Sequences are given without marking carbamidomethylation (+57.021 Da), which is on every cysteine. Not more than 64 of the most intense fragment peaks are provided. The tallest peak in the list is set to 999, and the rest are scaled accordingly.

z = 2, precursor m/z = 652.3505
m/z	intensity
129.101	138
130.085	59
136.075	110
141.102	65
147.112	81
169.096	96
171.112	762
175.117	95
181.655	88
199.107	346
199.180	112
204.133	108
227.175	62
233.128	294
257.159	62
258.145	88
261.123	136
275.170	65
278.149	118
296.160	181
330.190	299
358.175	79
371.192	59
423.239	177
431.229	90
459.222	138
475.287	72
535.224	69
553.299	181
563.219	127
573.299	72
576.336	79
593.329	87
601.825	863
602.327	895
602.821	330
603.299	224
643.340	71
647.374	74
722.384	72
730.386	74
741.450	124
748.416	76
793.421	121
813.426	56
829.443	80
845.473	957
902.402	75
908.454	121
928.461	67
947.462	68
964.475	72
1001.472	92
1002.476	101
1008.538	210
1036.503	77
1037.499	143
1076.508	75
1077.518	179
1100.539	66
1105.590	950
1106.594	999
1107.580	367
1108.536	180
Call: TPPYPTATSIQK 0.99
Formula: C59H94N14O19
Calculated mass: 1302.6820 Da
Precursor mass error: +3.4 ppm
Bond coverage: 10 of 11
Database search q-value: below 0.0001
From protein: Alanine--tRNA ligase (alaS, P9WFW7)
Residues: 53-64
Protein's organism: Mycobacterium tuberculosis
Measured neutral mass: 1302.686 Da
Ion assignments: 1106.594 [y(10) 13C]; 845.473 [y(8)]; 1105.590 [y(10)]; 602.327 [y(11) 2+ 13C]; 601.825 [y(11) 2+]; 171.112 [a(2)]; 199.107 [b(2)]; 233.128 [int(PY-CO)]; 1008.538 [y(9)]; 296.160 [b(3)]; 553.299 [y(10) 2+]; 423.239 [y(8) 2+]; 459.222 [b(4)]; 129.101 [y(1)-H2O]; 261.123 [int(PY)]; 278.149 [b(3)-H2O]; 136.075 [imm Y]; 431.229 [a(4)]; 258.145 [y(2)-NH3]; 147.112 [y(1)]; 576.336 [y(5)]; 358.175 [int(PPY)]; 748.416 [y(7)]; 647.374 [y(6)]; 475.287 [y(4)]; 643.340 [precursor-H2O 2+]; 275.170 [y(2)]; 257.159 [y(2)-H2O]; 371.192 [int(PTAT)]; 130.085 [y(1)-NH3]

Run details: The biological material was derived from Mycobacterium tuberculosis H37Rv. The protease here was trypsin. Mass spectrometer used: Orbitrap Eclipse.